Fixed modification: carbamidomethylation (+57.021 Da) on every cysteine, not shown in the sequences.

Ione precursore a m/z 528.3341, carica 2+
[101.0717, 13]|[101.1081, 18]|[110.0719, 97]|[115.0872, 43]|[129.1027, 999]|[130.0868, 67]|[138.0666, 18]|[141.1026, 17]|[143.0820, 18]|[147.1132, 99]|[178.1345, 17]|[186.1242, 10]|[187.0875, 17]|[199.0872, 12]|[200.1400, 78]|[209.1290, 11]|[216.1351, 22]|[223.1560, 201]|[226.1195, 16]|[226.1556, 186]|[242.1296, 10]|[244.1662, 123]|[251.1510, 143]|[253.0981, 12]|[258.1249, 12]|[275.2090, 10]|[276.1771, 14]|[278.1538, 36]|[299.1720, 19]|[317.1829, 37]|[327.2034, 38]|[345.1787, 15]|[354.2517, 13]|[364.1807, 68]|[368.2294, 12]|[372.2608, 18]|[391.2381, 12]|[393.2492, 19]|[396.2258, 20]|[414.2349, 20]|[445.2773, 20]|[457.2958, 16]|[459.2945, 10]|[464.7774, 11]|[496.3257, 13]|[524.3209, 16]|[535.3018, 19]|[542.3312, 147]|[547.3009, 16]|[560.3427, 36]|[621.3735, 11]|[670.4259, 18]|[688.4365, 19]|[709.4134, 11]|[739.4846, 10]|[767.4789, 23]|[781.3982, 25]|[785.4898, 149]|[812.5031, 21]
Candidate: AAKPKTSKPK, very high, 99%
Mods: none | Chemical formula: C47H86N14O13 | Mass error: +3.6 ppm | Backbone bonds with an ion: 8 of 9 | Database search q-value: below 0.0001 | From protein: Histone H1.4 (H1-4, P43274) | Position in protein: 198-207 | Species: Mus musculus | Precursor neutral mass: 1054.654 Da | Residues whose order the peaks leave open: none
Ion assignments: 129.10 is y1-H2O, 226.16 is y2-H2O, 785.49 is y7, 542.33 is y5-H2O, 244.17 is y2, 147.11 is y1, 130.09 is y1-NH3, 115.09 is a2, 327.20 is PKT internal, 317.18 is KTS internal, 560.34 is y5, 767.48 is y7-H2O, 812.50 is b8, 445.28 is KTSK internal, 414.23 is PKTS internal, 299.17 is KTS-H2O internal, 688.44 is y6, 393.25 is y7^2, 101.11 is imm(K), 143.08 is b2, 372.26 is y3, 670.43 is y6-H2O, 457.30 is y8^2, 354.25 is y3-H2O, 496.33 is b5, 368.23 is b4, 459.29 is y4

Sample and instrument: Organism of origin: Mus musculus. Sample conditions: fraction: SAX fraction pH 11. Cleaved with trypsin. These are HCD spectra.